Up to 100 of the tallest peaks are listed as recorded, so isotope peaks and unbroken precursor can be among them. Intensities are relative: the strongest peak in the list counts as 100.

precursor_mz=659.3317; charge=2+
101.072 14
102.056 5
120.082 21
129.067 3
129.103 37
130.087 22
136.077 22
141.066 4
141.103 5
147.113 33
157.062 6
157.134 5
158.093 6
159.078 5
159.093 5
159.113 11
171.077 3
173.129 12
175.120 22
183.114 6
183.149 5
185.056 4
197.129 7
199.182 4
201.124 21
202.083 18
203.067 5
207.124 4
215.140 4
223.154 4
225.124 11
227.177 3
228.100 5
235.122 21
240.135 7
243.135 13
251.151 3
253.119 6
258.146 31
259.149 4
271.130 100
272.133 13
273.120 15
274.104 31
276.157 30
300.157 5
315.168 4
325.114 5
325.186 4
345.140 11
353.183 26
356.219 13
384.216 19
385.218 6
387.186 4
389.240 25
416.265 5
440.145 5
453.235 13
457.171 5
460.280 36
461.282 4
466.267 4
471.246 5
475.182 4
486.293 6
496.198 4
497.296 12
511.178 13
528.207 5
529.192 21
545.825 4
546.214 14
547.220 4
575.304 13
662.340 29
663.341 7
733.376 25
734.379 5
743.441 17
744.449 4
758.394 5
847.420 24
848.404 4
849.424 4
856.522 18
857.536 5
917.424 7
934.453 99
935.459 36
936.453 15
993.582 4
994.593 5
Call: [+27.9949]-ELISNASDALEK
Chance of being right: 90%
Modified residues: formylation on the N-terminus
Chemical formula: C55H92N14O23
Matched intensity: 66%
Bonds covered: 10 of 11
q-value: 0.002
Protein: Heat shock protein 75 kDa, mitochondrial (TRAP1, Q12931)
Protein positions: 115-126
Species: Homo sapiens
Observed mass: 1316.649 Da
Fragment assignments:
y1+ +K	147.11
y2+ +E	276.16
y3+ +L	389.24
y4+ +A	460.28
y5+ +D	575.30
y6+ +S	662.34
y7+ +A	733.38
y8+ +N	847.42
y9+ +S	934.45
b2+ +[+27.9949]-EL	271.13
b3+ +I	384.22
b4+ +S	471.25
y1-H2O+	129.10
y1-NH3+	130.09
y2-H2O+	258.15
y9-NH3+	917.42
b2-H2O+	253.12
b4-H2O+	453.24
a2+	243.14
a3+	356.22
internal AS-H2O	141.07
internal AS	159.08
internal IS-CO	173.13
internal IS-H2O	183.11
internal SD-H2O	185.06
internal LI-CO	199.18
internal IS	201.12
internal SN	202.08
internal SD	203.07
internal LI	227.18
internal SNA	273.12
internal ASD	274.10
internal DAL	300.16
internal ISN	315.17
internal ASDA	345.14
internal SDAL	387.19
E immonium	102.06
y2-H2O+ M+1	259.15
b2+ M+1	272.13
b3+ M+1	385.22
y4+ M+1	461.28
y6+ M+1	663.34
y7+ M+1	734.38
y9+ M+1	935.46

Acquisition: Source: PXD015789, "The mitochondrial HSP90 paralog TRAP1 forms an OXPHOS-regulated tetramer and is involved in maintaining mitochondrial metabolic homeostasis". Source species: Homo sapiens. The digesting enzyme was trypsin. Which instrument and fragmentation? Q Exactive and HCD.